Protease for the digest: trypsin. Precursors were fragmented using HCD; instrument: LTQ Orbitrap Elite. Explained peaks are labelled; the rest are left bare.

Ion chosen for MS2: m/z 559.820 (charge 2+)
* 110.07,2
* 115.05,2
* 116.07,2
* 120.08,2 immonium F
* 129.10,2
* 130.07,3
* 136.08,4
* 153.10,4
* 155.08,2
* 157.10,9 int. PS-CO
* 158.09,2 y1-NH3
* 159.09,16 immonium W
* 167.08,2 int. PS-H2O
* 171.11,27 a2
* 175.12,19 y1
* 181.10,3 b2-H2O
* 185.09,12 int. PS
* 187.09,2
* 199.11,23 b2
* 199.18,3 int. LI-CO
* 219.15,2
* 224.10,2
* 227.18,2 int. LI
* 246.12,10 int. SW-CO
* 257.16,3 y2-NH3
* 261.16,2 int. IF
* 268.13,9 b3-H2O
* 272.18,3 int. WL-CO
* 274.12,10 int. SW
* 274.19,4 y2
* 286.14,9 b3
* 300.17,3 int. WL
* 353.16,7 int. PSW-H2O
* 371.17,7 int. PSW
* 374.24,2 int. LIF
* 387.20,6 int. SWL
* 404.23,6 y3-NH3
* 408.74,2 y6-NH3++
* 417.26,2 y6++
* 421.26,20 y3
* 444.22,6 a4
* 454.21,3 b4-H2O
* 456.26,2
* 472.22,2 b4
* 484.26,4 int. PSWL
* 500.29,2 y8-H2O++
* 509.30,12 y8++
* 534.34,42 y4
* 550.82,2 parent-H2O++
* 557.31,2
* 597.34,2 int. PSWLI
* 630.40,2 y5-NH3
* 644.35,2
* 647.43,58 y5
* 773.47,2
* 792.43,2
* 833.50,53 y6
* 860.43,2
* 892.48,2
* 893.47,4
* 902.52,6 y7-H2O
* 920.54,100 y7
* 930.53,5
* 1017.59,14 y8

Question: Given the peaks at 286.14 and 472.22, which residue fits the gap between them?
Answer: The gap amounts to 186.08; the matching residue is tryptophan (W) at residue mass 186.08.

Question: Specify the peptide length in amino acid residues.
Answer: The peptide has 9 residues.

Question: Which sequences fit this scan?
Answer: TPSWLIFVR - 99%

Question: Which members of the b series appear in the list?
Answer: b2, b3 and b4.

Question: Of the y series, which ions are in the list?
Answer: y1, y2, y3, y4, y5, y6, y7 and y8.